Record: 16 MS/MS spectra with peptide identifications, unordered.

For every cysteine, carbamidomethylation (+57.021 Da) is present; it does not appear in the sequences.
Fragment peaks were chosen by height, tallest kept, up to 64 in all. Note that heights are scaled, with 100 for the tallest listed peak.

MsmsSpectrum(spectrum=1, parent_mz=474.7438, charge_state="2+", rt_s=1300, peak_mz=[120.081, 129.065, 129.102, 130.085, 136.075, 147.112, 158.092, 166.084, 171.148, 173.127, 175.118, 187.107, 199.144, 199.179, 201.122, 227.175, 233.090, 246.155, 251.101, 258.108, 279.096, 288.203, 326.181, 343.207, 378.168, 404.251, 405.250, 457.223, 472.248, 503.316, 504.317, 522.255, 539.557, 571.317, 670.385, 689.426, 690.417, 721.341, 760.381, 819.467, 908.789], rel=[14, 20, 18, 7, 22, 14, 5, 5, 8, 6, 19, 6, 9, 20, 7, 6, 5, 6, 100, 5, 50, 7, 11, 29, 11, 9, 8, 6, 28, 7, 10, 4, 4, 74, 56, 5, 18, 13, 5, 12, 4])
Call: DYVVEPAR
Probability: 0.99
Not ruled out: n/a
Modifications: none | Molecular formula: C42H65N11O14 | Precursor mass error: +1.9 ppm
Fragment annotation: 136.075: imm(Y), 158.092: y1-17, 171.148: internal-VV-28, 175.118: y1, 199.144: internal-VV, 246.155: y2, 251.101: a2, 279.096: b2, 326.181: y3-17, 343.207: y3, 378.168: b3, 472.248: y4, 571.317: y5, 670.385: y6

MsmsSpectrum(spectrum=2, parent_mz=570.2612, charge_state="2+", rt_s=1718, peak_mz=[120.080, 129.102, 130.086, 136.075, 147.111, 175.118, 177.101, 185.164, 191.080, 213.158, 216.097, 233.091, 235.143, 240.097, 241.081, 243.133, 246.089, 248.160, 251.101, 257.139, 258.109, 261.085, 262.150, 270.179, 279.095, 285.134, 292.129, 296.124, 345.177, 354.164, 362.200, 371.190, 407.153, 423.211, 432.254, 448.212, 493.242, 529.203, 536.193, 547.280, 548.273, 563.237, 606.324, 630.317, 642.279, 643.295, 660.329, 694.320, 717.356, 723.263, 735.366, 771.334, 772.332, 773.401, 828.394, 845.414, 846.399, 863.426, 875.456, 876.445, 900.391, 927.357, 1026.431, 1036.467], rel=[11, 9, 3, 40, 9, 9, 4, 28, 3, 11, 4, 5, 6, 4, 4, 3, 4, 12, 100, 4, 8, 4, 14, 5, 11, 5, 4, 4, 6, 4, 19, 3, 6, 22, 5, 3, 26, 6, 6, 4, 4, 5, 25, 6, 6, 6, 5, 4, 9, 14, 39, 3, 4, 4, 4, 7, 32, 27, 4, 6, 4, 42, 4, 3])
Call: LVGFCDADSR
Probability: 0.99
Not ruled out: n/a
Modifications: only the fixed ones | Molecular formula: C47H74N14O17S | Precursor mass error: +0.1 ppm
Fragment annotation: 120.080: imm(F), 175.118: y1, 185.164: a2, 213.158: b2, 262.150: y2, 270.179: b3, 448.212: y4, 563.237: y5, 723.263: y6, 927.357: y8, 1026.431: y9

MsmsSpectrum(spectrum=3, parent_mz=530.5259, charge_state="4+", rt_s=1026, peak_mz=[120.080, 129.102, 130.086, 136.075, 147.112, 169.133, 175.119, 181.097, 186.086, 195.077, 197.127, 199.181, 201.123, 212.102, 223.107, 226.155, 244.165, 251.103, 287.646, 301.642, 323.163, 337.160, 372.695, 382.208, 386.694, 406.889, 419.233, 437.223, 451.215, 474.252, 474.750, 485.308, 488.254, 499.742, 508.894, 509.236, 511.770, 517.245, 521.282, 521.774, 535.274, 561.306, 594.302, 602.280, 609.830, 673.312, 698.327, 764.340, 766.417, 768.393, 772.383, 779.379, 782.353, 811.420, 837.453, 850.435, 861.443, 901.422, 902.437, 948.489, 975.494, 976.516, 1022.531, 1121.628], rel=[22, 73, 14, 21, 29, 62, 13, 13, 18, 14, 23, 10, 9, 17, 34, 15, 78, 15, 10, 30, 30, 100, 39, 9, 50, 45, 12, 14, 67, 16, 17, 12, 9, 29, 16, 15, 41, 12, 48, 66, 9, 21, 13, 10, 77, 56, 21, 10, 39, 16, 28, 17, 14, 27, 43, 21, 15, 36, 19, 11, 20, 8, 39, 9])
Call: GVHNHGAVEPVGQAGSHAGLPK
Probability: 0.99
Not ruled out: n/a
Modifications: none | Molecular formula: C91H143N31O28 | Precursor mass error: +1.2 ppm
Fragment annotation: 129.102: a2, 130.086: y1-17, 147.112: y1, 169.133: internal-PV-28, 186.086: internal-GQ, 197.127: internal-PV, 226.155: y2-18, 244.165: y2, 301.642: b6^2+, 337.160: b7^2+, 382.208: internal-PVGQ, 386.694: b8^2+, 406.889: y13^3+, 419.233: y9^2+, 451.215: b9^2+, 474.252: y10-18^2+, 474.750: y10-17^2+, 485.308: y5, 499.742: b10^2+, 511.770: y11^2+, 561.306: y12^2+, 602.280: b6, 609.830: y13^2+, 673.312: b7, 766.417: y8, 772.383: b8, 837.453: y9, 901.422: b9, 948.489: y10-17, 1022.531: y11

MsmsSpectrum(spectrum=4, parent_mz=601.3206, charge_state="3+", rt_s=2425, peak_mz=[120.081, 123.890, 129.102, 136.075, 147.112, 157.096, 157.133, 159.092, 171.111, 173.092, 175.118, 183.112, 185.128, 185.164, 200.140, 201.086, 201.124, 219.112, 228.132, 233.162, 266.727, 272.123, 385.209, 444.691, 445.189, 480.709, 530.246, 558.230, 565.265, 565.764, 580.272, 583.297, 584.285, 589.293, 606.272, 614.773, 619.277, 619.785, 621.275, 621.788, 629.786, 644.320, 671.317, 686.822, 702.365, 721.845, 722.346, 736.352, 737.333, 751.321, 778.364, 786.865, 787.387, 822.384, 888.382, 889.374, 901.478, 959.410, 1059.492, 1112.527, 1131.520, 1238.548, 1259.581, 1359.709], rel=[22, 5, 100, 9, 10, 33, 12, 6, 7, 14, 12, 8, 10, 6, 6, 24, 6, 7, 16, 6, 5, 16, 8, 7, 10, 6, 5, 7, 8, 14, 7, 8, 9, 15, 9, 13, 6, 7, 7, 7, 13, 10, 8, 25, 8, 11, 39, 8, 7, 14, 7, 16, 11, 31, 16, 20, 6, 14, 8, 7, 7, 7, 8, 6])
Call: KAILM[Oxidation]QEAQALGDEIR
Probability: 0.90
Not ruled out: n/a
Modifications: oxidation on M5 | Molecular formula: C76H132N22O26S | Precursor mass error: -0.2 ppm
Fragment annotation: 175.118: y1, 183.112: b2-17, 200.140: b2, 589.293: y5, 736.352: y13-18^2+, 901.478: b8

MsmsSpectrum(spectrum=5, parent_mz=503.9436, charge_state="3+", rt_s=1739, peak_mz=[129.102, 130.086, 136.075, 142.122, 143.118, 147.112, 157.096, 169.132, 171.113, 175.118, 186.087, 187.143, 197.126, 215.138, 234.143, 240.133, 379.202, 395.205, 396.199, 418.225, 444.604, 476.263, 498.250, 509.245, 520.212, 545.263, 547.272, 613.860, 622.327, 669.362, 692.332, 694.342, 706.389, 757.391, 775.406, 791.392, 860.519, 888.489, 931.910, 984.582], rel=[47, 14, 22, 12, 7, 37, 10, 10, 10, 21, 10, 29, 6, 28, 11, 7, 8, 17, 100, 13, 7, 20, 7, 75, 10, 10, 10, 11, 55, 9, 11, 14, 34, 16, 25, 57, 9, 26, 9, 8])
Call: [Gln->pyro-Glu]-QKVHPTTIINGYR
Probability: 0.99
Not ruled out: n/a
Modifications: cyclisation to pyroglutamate on the N-terminus | Molecular formula: C68H108N20O19 | Precursor mass error: -0.7 ppm
Fragment annotation: 136.075: imm(Y), 175.118: y1, 240.133: b2, 379.202: b7-18^2+, 395.205: y3, 476.263: b4, 509.245: y4, 622.327: y5, 757.391: b7-18, 775.406: b7, 888.489: b8

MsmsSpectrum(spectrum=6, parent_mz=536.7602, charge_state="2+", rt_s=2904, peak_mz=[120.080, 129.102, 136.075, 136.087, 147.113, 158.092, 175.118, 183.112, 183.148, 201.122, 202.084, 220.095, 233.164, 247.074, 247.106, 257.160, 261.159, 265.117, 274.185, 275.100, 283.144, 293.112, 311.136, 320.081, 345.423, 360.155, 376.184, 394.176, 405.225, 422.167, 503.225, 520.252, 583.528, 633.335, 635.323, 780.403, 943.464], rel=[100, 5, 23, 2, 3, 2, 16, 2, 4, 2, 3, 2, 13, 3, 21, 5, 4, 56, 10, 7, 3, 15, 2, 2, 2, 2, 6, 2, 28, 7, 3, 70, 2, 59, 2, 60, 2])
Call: EYFLDMVR
Probability: 0.99
Not ruled out: n/a
Modifications: none | Molecular formula: C49H73N11O14S | Precursor mass error: -0.1 ppm
Fragment annotation: 120.080: imm(F), 136.075: imm(Y), 158.092: y1-17, 175.118: y1, 233.164: internal-FL-28, 247.074: internal-DM, 257.160: y2-17, 261.159: internal-FL, 265.117: a2, 274.185: y2, 275.100: b2-18, 283.144: internal-YF-28, 293.112: b2, 311.136: internal-YF, 360.155: internal-LDM, 376.184: internal-FLD, 405.225: y3, 422.167: b3-18, 503.225: y4-17, 520.252: y4, 633.335: y5, 780.403: y6, 943.464: y7

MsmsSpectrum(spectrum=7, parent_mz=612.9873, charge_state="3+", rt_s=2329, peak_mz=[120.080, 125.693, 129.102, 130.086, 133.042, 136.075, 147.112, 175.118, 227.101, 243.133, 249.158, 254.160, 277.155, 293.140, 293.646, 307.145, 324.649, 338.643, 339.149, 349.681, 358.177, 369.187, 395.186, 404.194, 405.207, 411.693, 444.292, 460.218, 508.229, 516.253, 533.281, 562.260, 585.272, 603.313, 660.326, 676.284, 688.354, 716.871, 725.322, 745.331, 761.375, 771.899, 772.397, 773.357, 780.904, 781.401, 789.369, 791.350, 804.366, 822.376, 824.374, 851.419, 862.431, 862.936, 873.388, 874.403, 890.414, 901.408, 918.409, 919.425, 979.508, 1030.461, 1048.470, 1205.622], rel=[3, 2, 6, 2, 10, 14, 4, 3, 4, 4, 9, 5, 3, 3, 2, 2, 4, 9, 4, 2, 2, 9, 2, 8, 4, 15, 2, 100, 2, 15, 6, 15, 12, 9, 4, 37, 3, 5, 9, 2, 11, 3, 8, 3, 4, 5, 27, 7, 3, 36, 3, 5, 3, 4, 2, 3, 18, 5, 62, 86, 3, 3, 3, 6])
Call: LYQLNPEKYDEAVVR
Probability: 0.90
Not ruled out: n/a
Modifications: none | Molecular formula: C83H129N21O26 | Precursor mass error: -0.9 ppm
Fragment annotation: 136.075: imm(Y), 175.118: y1, 249.158: a2, 277.155: b2, 405.207: b3, 444.292: y4, 603.313: y10^2+, 660.326: y11^2+, 688.354: y6, 716.871: y12^2+, 771.899: y13-18^2+, 772.397: y13-17^2+, 780.904: y13^2+, 781.401: y13^2+ isotope, 851.419: y7, 862.431: y14^2+, 862.936: y14^2+ isotope, 979.508: y8, 1205.622: y10

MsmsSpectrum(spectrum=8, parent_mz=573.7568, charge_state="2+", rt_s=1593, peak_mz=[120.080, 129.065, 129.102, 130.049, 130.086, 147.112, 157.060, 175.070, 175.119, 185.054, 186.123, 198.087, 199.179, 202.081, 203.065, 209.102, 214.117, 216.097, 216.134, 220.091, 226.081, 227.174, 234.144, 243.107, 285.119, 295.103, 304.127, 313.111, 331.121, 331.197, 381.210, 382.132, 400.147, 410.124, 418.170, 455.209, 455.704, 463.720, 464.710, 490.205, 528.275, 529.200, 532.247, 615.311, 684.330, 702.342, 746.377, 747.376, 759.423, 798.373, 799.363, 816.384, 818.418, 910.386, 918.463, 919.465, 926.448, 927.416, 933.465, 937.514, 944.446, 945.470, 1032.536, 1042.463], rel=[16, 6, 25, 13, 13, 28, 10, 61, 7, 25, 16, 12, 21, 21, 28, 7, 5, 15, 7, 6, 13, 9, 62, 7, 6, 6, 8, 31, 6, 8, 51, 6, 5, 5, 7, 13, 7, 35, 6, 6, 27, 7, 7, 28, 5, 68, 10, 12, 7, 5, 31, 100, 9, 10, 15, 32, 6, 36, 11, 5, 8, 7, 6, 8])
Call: DSQNSSFFSK
Probability: 0.99
Not ruled out: n/a
Modifications: none | Molecular formula: C49H71N13O19 | Precursor mass error: +0.1 ppm
Fragment annotation: 120.080: imm(F), 129.102: y1-18, 130.086: y1-17, 147.112: y1, 175.070: a2, 185.054: b2-18, 198.087: internal-SQ-18, 202.081: internal-NS, 203.065: b2, 216.097: internal-SQ, 216.134: y2-18, 234.144: y2, 243.107: internal-QN, 313.111: b3-18, 331.121: b3, 381.210: y3, 463.720: y8-18^2+, 528.275: y4, 615.311: y5, 684.330: y6-18, 702.342: y6, 798.373: y7-18, 799.363: y7-17, 816.384: y7, 927.416: y8-17, 944.446: y8

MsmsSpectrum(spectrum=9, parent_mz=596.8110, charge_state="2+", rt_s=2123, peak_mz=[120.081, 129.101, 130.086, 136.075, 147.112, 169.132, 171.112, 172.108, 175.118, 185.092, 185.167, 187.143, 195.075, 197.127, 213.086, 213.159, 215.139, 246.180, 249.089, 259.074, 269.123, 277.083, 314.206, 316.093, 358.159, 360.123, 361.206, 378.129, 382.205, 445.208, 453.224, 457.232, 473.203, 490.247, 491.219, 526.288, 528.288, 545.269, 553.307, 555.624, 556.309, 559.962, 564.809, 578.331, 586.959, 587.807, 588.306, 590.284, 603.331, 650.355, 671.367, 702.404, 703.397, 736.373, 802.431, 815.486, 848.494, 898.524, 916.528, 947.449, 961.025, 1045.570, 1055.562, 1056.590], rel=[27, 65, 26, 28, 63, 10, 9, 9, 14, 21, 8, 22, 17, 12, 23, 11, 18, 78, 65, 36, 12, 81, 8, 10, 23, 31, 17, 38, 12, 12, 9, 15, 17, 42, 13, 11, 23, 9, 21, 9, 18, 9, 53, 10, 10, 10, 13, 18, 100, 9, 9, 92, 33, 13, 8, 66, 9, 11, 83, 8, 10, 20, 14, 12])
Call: M[Oxidation]ETLVIEDVK
Probability: 0.99
Not ruled out: n/a
Modifications: oxidation on M1 | Molecular formula: C51H89N11O19S | Precursor mass error: +1.5 ppm
Fragment annotation: 129.101: y1-18, 130.086: y1-17, 147.112: y1, 187.143: internal-TL-28, 197.127: internal-TL-18, 213.086: b2-64, 213.159: internal-LV, 215.139: internal-TL, 246.180: y2, 249.089: a2, 259.074: b2-18, 277.083: b2, 314.206: internal-TLV, 358.159: internal-IED, 360.123: b3-18, 361.206: y3, 378.129: b3, 473.203: b4-18, 490.247: y4, 491.219: b4, 526.288: b5-64, 564.809: p-64^2+, 587.807: p-18^2+, 588.306: p-18^2+ isotope, 590.284: b5, 603.331: y5, 702.404: y6, 815.486: y7, 898.524: y8-18, 916.528: y8, 947.449: b8, 1045.570: y9

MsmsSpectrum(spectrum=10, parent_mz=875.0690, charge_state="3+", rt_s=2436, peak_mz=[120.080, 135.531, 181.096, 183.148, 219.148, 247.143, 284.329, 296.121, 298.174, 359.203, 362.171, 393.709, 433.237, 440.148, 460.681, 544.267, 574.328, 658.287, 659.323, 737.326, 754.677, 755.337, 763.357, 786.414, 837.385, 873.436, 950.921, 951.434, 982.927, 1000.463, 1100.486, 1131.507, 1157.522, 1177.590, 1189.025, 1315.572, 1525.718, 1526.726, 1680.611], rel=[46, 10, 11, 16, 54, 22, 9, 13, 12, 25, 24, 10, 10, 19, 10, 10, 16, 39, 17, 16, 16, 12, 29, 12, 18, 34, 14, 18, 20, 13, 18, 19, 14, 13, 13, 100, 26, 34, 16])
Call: VFDPTVYEM[Oxidation]PLPDDDSPDSKPSR
Probability: 0.90
Not ruled out: n/a
Modifications: oxidation on M9 | Molecular formula: C114H171N27O42S | Precursor mass error: +2.1 ppm
Fragment annotation: 120.080: imm(F), 219.148: a2, 247.143: b2, 298.174: internal-PTV, 359.203: y3, 362.171: b3, 393.709: y7^2+, 440.148: internal-YEM[Oxidation], 574.328: y5, 658.287: y12^2+, 754.677: y20^3+, 763.357: y14^2+, 786.414: y7, 873.436: y8, 951.434: b8, 982.927: y17^2+, 1131.507: y20^2+, 1189.025: y21^2+, 1315.572: y12, 1525.718: y14, 1526.726: y14 isotope

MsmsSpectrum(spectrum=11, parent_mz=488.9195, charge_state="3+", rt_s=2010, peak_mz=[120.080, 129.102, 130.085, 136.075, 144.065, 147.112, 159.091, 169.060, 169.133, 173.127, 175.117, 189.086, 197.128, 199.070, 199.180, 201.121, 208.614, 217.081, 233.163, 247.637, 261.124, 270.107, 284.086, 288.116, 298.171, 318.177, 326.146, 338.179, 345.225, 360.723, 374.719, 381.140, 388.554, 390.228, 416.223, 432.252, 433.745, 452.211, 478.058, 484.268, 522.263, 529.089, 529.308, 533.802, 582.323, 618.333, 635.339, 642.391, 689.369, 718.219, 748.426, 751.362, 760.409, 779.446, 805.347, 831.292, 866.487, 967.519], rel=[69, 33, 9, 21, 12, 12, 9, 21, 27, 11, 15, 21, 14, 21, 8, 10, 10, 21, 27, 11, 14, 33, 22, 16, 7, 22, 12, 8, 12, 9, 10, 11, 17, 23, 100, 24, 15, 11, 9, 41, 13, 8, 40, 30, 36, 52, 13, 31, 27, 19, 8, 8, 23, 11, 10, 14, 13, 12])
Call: EGDPVTSHLLPSGR
Probability: 0.99
Not ruled out: n/a
Modifications: none | Molecular formula: C62H101N19O22 | Precursor mass error: -0.1 ppm
Fragment annotation: 169.060: b2-18, 175.117: y1, 208.614: y4^2+, 270.107: internal-GDP, 284.086: b3-18, 326.146: internal-TSH, 338.179: internal-SHL, 381.140: b4-18, 388.554: y11^3+, 390.228: y7^2+, 416.223: y4, 433.745: y8^2+, 484.268: y9^2+, 522.263: internal-PVTSH, 529.308: y5, 533.802: y10^2+, 582.323: y11^2+, 642.391: y6, 779.446: y7, 805.347: b8-18, 866.487: y8, 967.519: y9

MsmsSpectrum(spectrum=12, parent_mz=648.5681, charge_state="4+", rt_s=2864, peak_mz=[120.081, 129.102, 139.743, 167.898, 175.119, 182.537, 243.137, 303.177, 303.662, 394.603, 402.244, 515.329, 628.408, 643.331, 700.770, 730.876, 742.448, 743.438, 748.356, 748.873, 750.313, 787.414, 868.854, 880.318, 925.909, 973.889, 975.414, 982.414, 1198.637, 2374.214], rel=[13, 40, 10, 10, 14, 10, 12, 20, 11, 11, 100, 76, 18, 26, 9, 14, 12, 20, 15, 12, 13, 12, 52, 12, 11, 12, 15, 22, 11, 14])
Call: KEEM[Oxidation]SEEDQKLEEDLNLLVQR
Probability: 0.90
Not ruled out: n/a
Modifications: oxidation on M4 | Molecular formula: C107H179N29O43S | Precursor mass error: +0.0 ppm
Fragment annotation: 175.119: y1, 303.177: y2, 402.244: y3, 515.329: y4, 628.408: y5, 742.448: y6, 868.854: b14^2+, 973.889: b16-17^2+, 982.414: b16^2+

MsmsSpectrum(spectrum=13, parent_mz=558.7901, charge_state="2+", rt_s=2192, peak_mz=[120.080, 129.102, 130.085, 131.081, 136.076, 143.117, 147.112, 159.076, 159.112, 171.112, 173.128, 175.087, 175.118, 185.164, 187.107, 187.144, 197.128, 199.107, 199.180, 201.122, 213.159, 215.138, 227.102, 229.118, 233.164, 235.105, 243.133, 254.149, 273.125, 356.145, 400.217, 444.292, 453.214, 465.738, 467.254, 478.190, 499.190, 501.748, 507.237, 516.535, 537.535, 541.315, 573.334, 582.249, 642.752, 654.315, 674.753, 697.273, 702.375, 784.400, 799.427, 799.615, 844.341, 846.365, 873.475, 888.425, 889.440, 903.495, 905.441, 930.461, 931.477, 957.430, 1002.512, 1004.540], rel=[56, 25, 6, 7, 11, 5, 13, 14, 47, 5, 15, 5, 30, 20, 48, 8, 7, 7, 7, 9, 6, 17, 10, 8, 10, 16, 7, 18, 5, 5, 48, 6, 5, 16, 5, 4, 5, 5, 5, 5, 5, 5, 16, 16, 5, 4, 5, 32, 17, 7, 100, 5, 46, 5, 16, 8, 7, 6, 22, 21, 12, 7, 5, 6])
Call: SVMPEELVGR
Probability: 0.99
Not ruled out: n/a
Modifications: none | Molecular formula: C47H81N13O16S | Precursor mass error: +1.0 ppm
Fragment annotation: 159.112: a2, 175.118: y1, 187.107: b2, 356.145: internal-PEE, 400.217: y7^2+, 444.292: y4, 465.738: y8^2+, 573.334: y5, 702.375: y6, 799.427: y7, 930.461: y8

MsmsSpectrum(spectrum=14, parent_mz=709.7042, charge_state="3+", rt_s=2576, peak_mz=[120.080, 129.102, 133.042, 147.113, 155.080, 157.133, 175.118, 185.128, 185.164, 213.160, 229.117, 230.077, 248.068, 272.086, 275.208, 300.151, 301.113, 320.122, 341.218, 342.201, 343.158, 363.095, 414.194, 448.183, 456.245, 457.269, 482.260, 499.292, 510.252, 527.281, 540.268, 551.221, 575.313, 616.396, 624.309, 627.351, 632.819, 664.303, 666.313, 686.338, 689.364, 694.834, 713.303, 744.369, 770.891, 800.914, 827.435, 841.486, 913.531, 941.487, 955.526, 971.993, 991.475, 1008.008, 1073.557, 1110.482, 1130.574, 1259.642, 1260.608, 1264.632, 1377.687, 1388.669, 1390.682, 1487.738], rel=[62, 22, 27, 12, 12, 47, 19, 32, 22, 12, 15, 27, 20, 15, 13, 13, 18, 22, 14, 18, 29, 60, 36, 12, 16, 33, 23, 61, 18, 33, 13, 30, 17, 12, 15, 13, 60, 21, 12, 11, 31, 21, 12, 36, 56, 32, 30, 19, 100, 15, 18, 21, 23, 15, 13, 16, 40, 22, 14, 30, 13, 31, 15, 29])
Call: IADNLIVEEGCPAEELVKK
Probability: 0.99
Not ruled out: n/a
Modifications: only the fixed ones | Molecular formula: C92H155N23O32S | Precursor mass error: -1.0 ppm
Fragment annotation: 129.102: y1-18, 133.042: imm(C(cam)), 147.113: y1, 157.133: a2, 185.128: b2, 275.208: y2, 300.151: b3, 301.113: internal-ADN, 341.218: internal-NLI, 342.201: internal-IVE, 343.158: internal-DNL, 414.194: b4, 456.245: internal-DNLI, 457.269: y8^2+, 510.252: b5-17, 527.281: b5, 540.268: internal-PAEEL, 616.396: y5, 686.338: y12-17^2+, 694.834: y12^2+, 744.369: y13^2+, 800.914: y14^2+, 913.531: y8, 971.993: y17^2+, 1073.557: y9, 1130.574: y10, 1259.642: y11, 1388.669: y12, 1487.738: y13

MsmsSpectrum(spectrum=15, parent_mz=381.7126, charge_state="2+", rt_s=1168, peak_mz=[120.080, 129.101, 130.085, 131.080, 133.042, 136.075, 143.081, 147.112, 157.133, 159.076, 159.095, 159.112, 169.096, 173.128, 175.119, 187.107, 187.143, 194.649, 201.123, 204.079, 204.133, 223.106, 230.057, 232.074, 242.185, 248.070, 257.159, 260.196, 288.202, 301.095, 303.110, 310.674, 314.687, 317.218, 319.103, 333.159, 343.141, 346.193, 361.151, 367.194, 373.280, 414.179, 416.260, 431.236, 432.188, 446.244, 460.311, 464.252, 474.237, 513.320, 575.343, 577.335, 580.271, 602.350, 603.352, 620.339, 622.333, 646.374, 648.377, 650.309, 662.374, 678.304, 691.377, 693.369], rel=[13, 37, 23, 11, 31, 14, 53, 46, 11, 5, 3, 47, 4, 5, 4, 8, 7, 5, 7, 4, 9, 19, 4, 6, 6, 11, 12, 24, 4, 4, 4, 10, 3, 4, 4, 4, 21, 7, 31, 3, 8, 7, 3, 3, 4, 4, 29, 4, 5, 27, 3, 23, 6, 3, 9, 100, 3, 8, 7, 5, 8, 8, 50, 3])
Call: AACSLLK
Probability: 0.99
Not ruled out: n/a
Modifications: only the fixed ones | Molecular formula: C32H59N9O10S | Precursor mass error: +0.1 ppm
Fragment annotation: 129.101: y1-18, 130.085: y1-17, 133.042: imm(C(cam)), 143.081: b2, 147.112: y1, 173.128: internal-SL-28, 201.123: internal-SL, 204.079: internal-AC-28, 230.057: internal-CS-18, 232.074: internal-AC, 242.185: y2-18, 248.070: internal-CS, 260.196: y2, 301.095: internal-ACS-18, 303.110: b3, 310.674: y5^2+, 319.103: internal-ACS, 343.141: internal-CSL-18, 346.193: y6^2+, 361.151: internal-CSL, 373.280: y3, 432.188: internal-ACSL, 460.311: y4, 474.237: internal-CSLL, 620.339: y5, 691.377: y6

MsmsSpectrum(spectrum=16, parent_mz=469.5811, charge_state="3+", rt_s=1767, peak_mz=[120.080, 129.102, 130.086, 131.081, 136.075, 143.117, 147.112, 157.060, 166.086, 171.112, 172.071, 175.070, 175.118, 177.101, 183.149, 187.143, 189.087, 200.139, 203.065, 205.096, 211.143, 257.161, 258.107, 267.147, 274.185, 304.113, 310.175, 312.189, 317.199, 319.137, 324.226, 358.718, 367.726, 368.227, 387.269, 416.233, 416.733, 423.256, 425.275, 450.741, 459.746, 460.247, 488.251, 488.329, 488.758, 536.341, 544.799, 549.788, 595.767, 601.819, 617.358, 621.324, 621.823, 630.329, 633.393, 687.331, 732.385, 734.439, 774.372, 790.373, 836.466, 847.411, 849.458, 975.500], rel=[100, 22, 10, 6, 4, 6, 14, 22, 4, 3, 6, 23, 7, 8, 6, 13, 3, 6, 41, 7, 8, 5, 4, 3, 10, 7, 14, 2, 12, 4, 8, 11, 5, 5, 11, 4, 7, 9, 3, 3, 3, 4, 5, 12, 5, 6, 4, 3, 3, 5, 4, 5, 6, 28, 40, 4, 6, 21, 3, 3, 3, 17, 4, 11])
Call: FGNIKDDETIVR
Probability: 0.99
Not ruled out: n/a
Modifications: none | Molecular formula: C61H99N17O21 | Precursor mass error: +0.9 ppm
Fragment annotation: 120.080: imm(F), 175.118: y1, 177.101: a2, 205.096: b2, 257.161: y2-17, 274.185: y2, 319.137: b3, 387.269: y3, 488.251: y8^2+, 544.799: y9^2+, 601.819: y10^2+, 617.358: y5, 621.324: y11-18^2+, 621.823: y11-18^2+ isotope, 630.329: y11^2+, 732.385: y6, 790.373: b7, 847.411: y7, 975.500: y8

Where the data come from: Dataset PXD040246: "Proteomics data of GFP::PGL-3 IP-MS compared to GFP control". The sample material stems from Caenorhabditis elegans. The sample: material: embryos; treatment: heat stress (26 °C); extract: GFP-Trap immunoprecipitation. Digestion was done with trypsin. Instrument: Orbitrap Exploris 480, HCD.